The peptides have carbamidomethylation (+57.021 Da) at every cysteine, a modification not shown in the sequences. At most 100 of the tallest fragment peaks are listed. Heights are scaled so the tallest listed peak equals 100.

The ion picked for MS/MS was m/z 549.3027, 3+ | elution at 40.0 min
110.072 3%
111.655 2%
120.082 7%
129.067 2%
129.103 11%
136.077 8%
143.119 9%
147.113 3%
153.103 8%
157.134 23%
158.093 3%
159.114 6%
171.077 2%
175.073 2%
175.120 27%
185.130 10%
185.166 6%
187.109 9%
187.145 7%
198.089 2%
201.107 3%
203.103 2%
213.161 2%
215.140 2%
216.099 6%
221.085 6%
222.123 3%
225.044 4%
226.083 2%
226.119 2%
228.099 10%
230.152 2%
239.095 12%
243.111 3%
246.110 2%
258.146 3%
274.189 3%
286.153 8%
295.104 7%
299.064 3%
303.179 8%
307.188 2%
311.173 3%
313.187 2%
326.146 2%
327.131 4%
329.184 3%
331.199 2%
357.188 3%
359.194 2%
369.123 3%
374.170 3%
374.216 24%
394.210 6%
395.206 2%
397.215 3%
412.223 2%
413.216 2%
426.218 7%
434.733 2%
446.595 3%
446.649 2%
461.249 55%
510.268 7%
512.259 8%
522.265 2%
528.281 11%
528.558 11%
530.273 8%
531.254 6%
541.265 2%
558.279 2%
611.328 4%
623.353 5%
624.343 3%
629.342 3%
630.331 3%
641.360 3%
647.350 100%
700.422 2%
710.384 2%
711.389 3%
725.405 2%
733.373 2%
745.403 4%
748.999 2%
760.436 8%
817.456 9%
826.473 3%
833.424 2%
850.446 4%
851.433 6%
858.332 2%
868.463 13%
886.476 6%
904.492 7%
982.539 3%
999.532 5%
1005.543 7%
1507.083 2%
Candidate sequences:
#1 ALQNTITSGIVSSAQR - 0.99
Mods: none | Share of listed intensity explained: 66% | Bonds covered: 12 of 15 | Protein: Serine protease HTRA2, mitochondrial (HTRA2, O43464) | Precursor neutral mass: 1644.886 Da | Order taken from the database: A1-L2, N4-T5, V11-S12
Ions assigned: y1 +R = 175.120 | y2 +Q = 303.179 | y3 +A = 374.216 | y4 +S = 461.249 | y6 +VS = 647.350 | y7 +I = 760.436 | y8 +G = 817.456 | y9 +S = 904.492 | y10 +T = 1005.543 | b2 +AL = 185.130 | b3 +Q = 313.187 | b5 +NT = 528.281 | b6 +I = 641.360 | b9 +TSG = 886.476 | y1-NH3 = 158.093 | y2-NH3 = 286.153 | y3-NH3 = 357.188 | y4-H2O^2+ = 222.123 | y5-H2O = 530.273 | y5-NH3 = 531.254 | y6-H2O = 629.342 | b5-H2O = 510.268 | b6-H2O = 623.353 | b6-NH3 = 624.343 | b9-H2O = 868.463 | a2 = 157.134 | int. VS-CO = 159.114 | int. SS = 175.073 | int. IV-CO = 185.166 | int. VS = 187.109 | int. TI-CO = 187.145 | int. NT-H2O = 198.089 | int. IV = 213.161 | int. TI = 215.140 | int. NT = 216.099 | int. TSG-H2O = 228.099 | int. QN = 243.111 | int. TSG = 246.110 | int. SGI = 258.146 | int. NTI-H2O = 311.173 | int. NTI = 329.184 | int. ITSG = 359.194 | int. SSAQ = 374.170

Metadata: The sample comes from Homo sapiens. Fragmentation was done with HCD.